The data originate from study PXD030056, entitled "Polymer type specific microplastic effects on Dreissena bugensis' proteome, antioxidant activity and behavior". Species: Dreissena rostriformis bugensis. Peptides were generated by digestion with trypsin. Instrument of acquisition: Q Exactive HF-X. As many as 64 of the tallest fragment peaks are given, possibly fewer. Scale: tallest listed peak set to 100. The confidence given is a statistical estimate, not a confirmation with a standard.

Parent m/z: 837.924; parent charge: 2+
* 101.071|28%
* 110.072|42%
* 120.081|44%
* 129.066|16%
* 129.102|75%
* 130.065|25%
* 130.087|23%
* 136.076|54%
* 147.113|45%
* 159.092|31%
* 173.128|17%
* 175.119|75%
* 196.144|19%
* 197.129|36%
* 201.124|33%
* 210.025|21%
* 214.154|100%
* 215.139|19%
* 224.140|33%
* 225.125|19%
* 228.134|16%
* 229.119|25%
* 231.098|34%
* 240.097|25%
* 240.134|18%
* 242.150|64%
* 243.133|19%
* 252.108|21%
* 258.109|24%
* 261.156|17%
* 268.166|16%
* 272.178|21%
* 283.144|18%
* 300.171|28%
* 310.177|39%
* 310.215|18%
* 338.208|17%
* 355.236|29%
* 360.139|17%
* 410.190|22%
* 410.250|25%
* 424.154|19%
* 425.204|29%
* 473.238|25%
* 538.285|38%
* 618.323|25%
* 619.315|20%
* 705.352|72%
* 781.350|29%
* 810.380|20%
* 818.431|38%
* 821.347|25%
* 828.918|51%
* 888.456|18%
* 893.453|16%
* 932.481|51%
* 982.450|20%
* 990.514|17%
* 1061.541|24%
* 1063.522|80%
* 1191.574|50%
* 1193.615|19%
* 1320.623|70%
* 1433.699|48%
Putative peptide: QLIEQMNLSSIQDR
ID confidence: confident
Mods: none; Theoretical neutral mass: 1673.8407 Da; Share of listed intensity explained: 49%; Bond coverage: 9 of 13; Source protein: Uncharacterized protein (DPMN_118096, A0A9D4GGW1); Residues: 142-155
Matched peaks:
- y1, 175.119
- y5, 618.323
- y6, 705.352
- y7, 818.431
- y8, 932.481
- y9, 1063.522
- y10, 1191.574
- y11, 1320.623
- y12, 1433.699
- b2, 242.150
- b3, 355.236
- b2-H2O, 224.140
- b2-NH3, 225.125
- b3-NH3, 338.208
- a1, 101.071
- a2, 214.154
- parent-H2O++, 828.918
- LS-CO internal, 173.128
- LS internal, 201.124
- IE-CO internal, 215.139
- NL internal, 228.134
- EQ-H2O internal, 240.097
- IE internal, 243.133
- EQ internal, 258.109